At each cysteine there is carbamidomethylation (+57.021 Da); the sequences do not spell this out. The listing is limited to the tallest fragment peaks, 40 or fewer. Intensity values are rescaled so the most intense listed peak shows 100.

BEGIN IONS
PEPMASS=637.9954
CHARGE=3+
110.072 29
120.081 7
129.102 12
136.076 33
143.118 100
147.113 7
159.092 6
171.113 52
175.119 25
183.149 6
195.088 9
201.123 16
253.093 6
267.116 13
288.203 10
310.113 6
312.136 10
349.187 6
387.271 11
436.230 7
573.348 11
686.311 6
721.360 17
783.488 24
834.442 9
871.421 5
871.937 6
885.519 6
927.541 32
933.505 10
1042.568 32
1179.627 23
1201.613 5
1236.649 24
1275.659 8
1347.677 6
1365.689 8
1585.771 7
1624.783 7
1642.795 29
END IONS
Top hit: AVVGGYEGHDGSPLWVIR (confident, 99%)
PTMs: none | Elemental formula: C87H130N24O25 | Calculated monoisotopic mass: 1910.9639 Da | Explained intensity: 76% | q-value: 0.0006 | From protein: Leukocyte receptor cluster member 8 homolog (LOC118269540, A0A2H1W923) | Organism: Spodoptera frugiperda | Neutral mass: 1910.964 Da | Order not fixed by the main ion series: A1-V2, G5-Y6, G11-S12, P13-L14
Peaks accounted for: 175.119 = y1, 288.203 = y2, 387.271 = y3, 573.348 = y4, 783.488 = y6, 927.541 = y8, 1042.568 = y9, 1179.627 = y10, 1236.649 = y11, 1365.689 = y12, 1585.771 = y14, 1642.795 = y15, 171.113 = b2, 1624.783 = b16, 1347.677 = y12-H2O, 143.118 = a2, 195.088 = internal-GH, 253.093 = internal-HD, 310.113 = internal-GHD, 110.072 = immonium H, 136.076 = immonium Y, 159.092 = immonium W

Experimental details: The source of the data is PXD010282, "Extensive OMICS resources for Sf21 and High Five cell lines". Species listed for the study: Spodoptera frugiperda and Trichoplusia ni. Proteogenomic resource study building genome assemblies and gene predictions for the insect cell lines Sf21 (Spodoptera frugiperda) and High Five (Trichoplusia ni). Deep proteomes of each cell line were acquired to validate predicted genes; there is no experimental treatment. Recorded for this sample: strain: Sf21; material: cells; extract: tryptic peptides, high pH reversed-phase prefractionated; method: MaxQuant Andromeda peak list, HCD FTMS. Protease: trypsin. Peaks come from MaxQuant's processed lists, in which most multiply charged fragments are given as 1+.